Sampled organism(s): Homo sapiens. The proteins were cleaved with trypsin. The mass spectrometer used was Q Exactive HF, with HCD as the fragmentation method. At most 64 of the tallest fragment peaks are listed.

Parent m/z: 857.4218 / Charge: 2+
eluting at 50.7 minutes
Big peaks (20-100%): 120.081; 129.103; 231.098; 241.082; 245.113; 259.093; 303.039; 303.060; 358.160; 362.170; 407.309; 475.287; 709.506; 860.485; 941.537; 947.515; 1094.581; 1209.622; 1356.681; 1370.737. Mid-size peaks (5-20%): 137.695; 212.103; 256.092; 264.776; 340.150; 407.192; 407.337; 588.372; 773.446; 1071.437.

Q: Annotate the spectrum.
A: 475.287 = y4 | 588.372 = y5 | 773.446 = y7 | 860.485 = y8 | 947.515 = y9 | 1094.581 = y10 | 1356.681 = y12 | 259.093 = b2 | 358.160 = b3 | 129.103 = y1-H2O | 241.082 = b2-H2O | 340.150 = b3-H2O | 231.098 = a2 | 362.170 = internal-VFD | 120.081 = immonium F

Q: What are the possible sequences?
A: {"EEVFDFSSGQITQVK": 0.99}

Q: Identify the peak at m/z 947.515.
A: The peak at m/z 947.515 is y9: the last 9 residues (SSGQITQVK), charge 1+.